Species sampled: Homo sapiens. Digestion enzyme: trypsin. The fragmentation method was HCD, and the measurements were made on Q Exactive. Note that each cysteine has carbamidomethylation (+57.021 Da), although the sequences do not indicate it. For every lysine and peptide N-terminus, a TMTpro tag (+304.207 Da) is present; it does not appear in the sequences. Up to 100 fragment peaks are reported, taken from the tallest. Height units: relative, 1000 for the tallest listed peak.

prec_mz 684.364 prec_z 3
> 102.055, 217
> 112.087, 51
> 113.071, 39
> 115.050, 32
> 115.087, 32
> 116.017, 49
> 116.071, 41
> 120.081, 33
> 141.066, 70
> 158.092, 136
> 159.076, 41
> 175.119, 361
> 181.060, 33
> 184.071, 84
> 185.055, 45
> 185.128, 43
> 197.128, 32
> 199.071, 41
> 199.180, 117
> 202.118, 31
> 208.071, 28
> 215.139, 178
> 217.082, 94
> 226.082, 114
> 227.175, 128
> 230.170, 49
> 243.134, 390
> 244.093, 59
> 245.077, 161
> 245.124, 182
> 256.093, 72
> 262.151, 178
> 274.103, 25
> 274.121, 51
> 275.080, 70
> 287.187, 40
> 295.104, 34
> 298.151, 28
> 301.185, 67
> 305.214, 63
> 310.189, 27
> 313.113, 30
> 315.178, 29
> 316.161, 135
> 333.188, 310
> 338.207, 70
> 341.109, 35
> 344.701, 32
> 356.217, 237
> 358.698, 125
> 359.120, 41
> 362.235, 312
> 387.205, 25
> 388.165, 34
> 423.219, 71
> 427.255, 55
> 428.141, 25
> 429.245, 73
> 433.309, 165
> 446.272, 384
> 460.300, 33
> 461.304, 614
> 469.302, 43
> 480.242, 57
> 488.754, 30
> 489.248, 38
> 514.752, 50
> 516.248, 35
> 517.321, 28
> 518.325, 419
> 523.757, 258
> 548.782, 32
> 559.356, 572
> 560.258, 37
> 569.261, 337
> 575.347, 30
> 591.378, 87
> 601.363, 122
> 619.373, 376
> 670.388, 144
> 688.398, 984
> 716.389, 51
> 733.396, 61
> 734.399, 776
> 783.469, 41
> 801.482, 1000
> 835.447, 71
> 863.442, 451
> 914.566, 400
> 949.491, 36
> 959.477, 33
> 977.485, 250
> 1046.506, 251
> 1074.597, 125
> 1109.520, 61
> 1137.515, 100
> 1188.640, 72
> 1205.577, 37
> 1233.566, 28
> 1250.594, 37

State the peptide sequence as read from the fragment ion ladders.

The neutral mass of the precursor (m/z 684.364, 3+) is 2050.070 Da.

y series (read from the C-terminus; start 19.018, water plus a proton):
y1 175.119: +156.101 = R
y2 262.151: +87.032 = S
y3 333.188: +71.037 = A
y4 446.272: +113.084 = L/I
y5 559.356: +113.084 = L/I
y6 688.398: +129.042 = E
y7 801.482: +113.084 = L/I
y8 914.566: +113.084 = L/I
y9 1074.597: +160.031 = C(+57.02)
y10 1188.640: +114.043 = N
Intact peptide (MH+) less the final y ion: 862.44 = an unassigned stretch

Here is the b series, read from the N-terminus and starting from a proton (1.007):
b1 362.235: +361.228 = G with the terminal +304.21
b2 461.304: +99.069 = V
b3 518.325: +57.021 = G
b4 619.373: +101.048 = T
b5 734.399: +115.026 = D
b6 863.442: +129.043 = E
b7 977.485: +114.043 = N
b8 1137.515: +160.030 = C(+57.02)
b9 1250.594: +113.079 = L/I

The peptide that matches is GVGTDENCLIEILASR, with a calculated mass of 2050.069 Da. The ladders do not distinguish L from I.

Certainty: firm, 99%
Peak assignments: 175.119 y(1) +R | 262.151 y(2) +S | 333.188 y(3) +A | 446.272 y(4) +L | 559.356 y(5) +I | 688.398 y(6) +E | 344.701 y(6)++ | 801.482 y(7) +I | 914.566 y(8) +L | 1074.597 y(9) +C | 1188.640 y(10) +N | 362.235 b(1) +G | 461.304 b(2) +V | 518.325 b(3) +G | 619.373 b(4) +T | 734.399 b(5) +D | 863.442 b(6) +E | 977.485 b(7) +N | 1137.515 b(8) +C | 1250.594 b(9) +L | 158.092 y(1)-NH3 | 245.124 y(2)-NH3 | 315.178 y(3)-H2O | 316.161 y(3)-NH3 | 429.245 y(4)-NH3 | 670.388 y(6)-H2O | 783.469 y(7)-H2O | 601.363 b(4)-H2O | 716.389 b(5)-H2O | 959.477 b(7)-H2O | 1233.566 b(9)-NH3 | 433.309 a(2) | 591.378 a(4) | 835.447 a(6) | 949.491 a(7) | 1109.520 a(8) | 141.066 internal GT-H2O | 159.076 internal GT | 185.128 internal LA | 199.071 internal TD-H2O | 199.180 internal LI-CO | 215.139 internal IE-CO | 217.082 internal TD | 226.082 internal EN-H2O | 227.175 internal LI | 243.134 internal IE | 244.093 internal EN | 245.077 internal DE | 256.093 internal GTD-H2O | 274.103 internal GTD | 274.121 internal CL | 275.080 internal NC | 338.207 internal LIE-H2O | 341.109 internal DEN-H2O | 356.217 internal LIE | 359.120 internal DEN | 387.205 internal CLI | 388.165 internal NCL | 427.255 internal EILA | 469.302 internal LIEI | 516.248 internal CLIE | 102.055 immonium E | 112.087 immonium R-NH3 | 305.214 intact tag